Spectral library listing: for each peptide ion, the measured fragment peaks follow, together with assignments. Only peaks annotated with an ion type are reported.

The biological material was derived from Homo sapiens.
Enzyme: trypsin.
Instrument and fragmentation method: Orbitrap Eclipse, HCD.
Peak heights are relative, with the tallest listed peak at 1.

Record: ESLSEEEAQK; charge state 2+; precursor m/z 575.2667
1. 84.044 [0.21] (immonium E-H2O)
2. 84.081 [0.33] (immonium K-NH3)
3. 86.096 [0.67] (immonium L/I)
4. 102.055 [0.20] (a1)
5. 129.102 [0.48] (y1-H2O)
6. 130.086 [0.23] (y1-NH3)
7. 147.113 [0.44] (y1)
8. 173.092 [0.10] (internal EA-CO)
9. 173.128 [0.38] (internal SL-CO)
10. 189.087 [0.35] (a2)
11. 199.071 [0.56] (b2-H2O)
12. 200.103 [0.12] (internal AQ)
13. 201.086 [0.11] (internal EA)
14. 201.124 [0.15] (internal SL)
15. 217.082 [0.32] (b2)
16. 241.083 [0.11] (internal EE-H2O)
17. 257.162 [0.13] (y2-H2O)
18. 258.145 [0.18] (y2-NH3)
19. 259.092 [0.20] (internal EE)
20. 275.171 [0.15] (y2)
21. 312.157 [0.16] (b3-H2O)
22. 346.128 [0.13] (internal SEE)
23. 346.210 [0.27] (y3)
24. 399.187 [0.23] (b4-H2O)
25. 401.684 [0.10] (y7-H2O^2)
26. 467.232 [0.11] (y8^2)
27. 475.254 [0.24] (y4)
28. 566.262 [0.28] (precursor-H2O^2)
29. 566.766 [0.38] (precursor-H2O^2+i)
30. 604.297 [0.49] (y5)
31. 733.347 [0.42] (y6)
32. 820.371 [1.00] (y7)
33. 933.462 [0.16] (y8)
Chance of being right: 99%